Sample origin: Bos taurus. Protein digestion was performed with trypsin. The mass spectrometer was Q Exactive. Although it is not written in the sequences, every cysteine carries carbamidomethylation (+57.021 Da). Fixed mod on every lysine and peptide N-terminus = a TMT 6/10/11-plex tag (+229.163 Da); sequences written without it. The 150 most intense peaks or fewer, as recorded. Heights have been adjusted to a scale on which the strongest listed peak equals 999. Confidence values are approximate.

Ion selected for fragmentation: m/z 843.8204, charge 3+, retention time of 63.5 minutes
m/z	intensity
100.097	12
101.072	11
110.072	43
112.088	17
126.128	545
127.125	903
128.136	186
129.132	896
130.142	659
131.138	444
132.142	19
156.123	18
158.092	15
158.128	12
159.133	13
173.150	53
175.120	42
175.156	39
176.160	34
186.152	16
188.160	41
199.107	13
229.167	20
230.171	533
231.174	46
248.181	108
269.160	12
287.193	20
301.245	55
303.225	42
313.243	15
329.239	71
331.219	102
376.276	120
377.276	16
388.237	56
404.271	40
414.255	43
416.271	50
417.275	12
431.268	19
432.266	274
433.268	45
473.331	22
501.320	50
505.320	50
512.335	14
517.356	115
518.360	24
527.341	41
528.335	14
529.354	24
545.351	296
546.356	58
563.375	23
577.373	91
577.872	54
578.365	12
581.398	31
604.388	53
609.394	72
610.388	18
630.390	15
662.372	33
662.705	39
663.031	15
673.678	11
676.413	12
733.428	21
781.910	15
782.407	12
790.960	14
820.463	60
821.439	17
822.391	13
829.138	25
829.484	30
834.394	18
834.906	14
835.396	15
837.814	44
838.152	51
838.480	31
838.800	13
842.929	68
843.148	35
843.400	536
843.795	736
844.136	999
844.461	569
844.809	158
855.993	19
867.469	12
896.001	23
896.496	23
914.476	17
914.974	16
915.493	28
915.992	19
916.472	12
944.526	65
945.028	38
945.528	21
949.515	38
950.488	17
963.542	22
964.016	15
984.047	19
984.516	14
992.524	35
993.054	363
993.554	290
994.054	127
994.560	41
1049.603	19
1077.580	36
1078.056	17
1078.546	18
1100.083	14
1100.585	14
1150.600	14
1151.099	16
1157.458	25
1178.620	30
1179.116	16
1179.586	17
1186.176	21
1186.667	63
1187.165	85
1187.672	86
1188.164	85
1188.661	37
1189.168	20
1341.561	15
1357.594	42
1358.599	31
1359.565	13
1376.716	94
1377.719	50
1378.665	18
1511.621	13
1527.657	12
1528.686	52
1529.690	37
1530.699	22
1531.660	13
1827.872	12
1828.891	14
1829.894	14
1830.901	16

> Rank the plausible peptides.
TTIPPGKPTTQESEVEK 0.99

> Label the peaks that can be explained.
376.28: y1 +K, 505.32: y2 +E, 604.39: y3 +V, 733.43: y4 +E, 820.46: y5 +S, 949.52: y6 +E, 1178.62: y8 +TQ, 1376.72: y10 +PT, 896.00: y12^2+ +GK, 944.53: y13^2+ +P, 993.05: y14^2+ +P, 662.37: y14^3+, 1049.60: y15^2+ +I, 331.22: b1 +T, 432.27: b2 +T, 545.35: b3 +I, 577.37: b7^2+, 963.54: b14^2+, 984.05: y14-H2O^2+, 414.26: b2-H2O, 527.34: b3-H2O, 303.23: a1, 404.27: a2, 517.36: a3, 837.81: p-H2O^3+, 199.11: int. PT, 609.39: int. PPGK, 101.07: imm Q, 230.17: intact tag, 126.13: reporter, 127.13: reporter, 128.14: reporter, 129.13: reporter, 130.14: reporter, 131.14: reporter, 132.14: reporter iso1, 231.17: intact tag iso1, 377.28: y1 iso1, 433.27: b2 iso1, 518.36: a3 iso1, 546.36: b3 iso1, 577.87: b7^2+ iso1, 662.71: y14^3+ iso1, 838.15: p-H2O^3+ iso1, 838.48: p-H2O^3+ iso2, 896.50: y12^2+ iso1, 945.03: y13^2+ iso1, 945.53: y13^2+ iso2, 993.55: y14^2+ iso1, 994.05: y14^2+ iso2, 994.56: y14^2+ iso3, 1377.72: y10 iso1